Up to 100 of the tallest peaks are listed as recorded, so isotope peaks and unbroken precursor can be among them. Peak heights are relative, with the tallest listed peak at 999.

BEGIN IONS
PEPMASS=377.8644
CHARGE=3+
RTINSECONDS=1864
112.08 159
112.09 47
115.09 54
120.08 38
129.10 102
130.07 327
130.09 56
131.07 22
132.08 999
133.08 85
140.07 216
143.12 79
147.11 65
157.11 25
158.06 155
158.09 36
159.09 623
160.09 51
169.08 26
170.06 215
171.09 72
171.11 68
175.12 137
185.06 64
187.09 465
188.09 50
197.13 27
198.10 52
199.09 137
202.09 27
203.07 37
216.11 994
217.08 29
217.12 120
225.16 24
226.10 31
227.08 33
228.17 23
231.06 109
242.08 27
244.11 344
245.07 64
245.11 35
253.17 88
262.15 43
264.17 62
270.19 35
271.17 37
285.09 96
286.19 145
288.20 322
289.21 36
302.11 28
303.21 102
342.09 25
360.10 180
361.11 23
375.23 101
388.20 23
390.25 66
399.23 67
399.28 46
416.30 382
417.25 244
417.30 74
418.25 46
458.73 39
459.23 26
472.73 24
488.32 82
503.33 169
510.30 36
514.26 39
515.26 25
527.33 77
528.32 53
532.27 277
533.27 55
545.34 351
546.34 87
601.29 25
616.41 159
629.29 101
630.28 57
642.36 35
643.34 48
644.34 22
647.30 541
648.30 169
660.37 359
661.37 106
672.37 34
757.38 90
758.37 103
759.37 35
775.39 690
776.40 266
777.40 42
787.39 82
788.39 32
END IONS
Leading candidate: LGWDDELRK (secure, 99%)
Formula: C50H78N14O16; Calculated mass: 1130.5720 Da; Precursor mass error: -0.6 ppm; Neutral mass: 1130.571 Da
Peak identities: imm R-NH3 (112.09), y_1-H2O (129.10), y_1-NH3 (130.09), a_2 (143.12), y_1 (147.11), imm W (159.09), imm W iso1 (160.09), b_2 (171.11), y_4-H2O++ (264.17), y_2-NH3 (286.19), y_2 (303.21), int(DDE-H2O) (342.09), int(DDE) (360.10), int(DDE) iso1 (361.11), y_6++ (388.20), int(ELR) (399.23), y_3 (416.30), y_3 iso1 (417.30), y_7-NH3++ (472.73), int(DELR) (514.26), y_4-H2O (527.33), y_4-NH3 (528.32), y_4 (545.34), y_4 iso1 (546.34), y_5-H2O (642.36), y_5-NH3 (643.34), y_5-NH3 iso1 (644.34), y_5 (660.37), y_5 iso1 (661.37), y_6-H2O (757.38), y_6-NH3 (758.37), y_6-NH3 iso1 (759.37), y_6 (775.39), y_6 iso1 (776.40), y_6 iso2 (777.40)

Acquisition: Sample conditions: run type: standard. Fragmentation method: HCD. Source: synthetic peptides.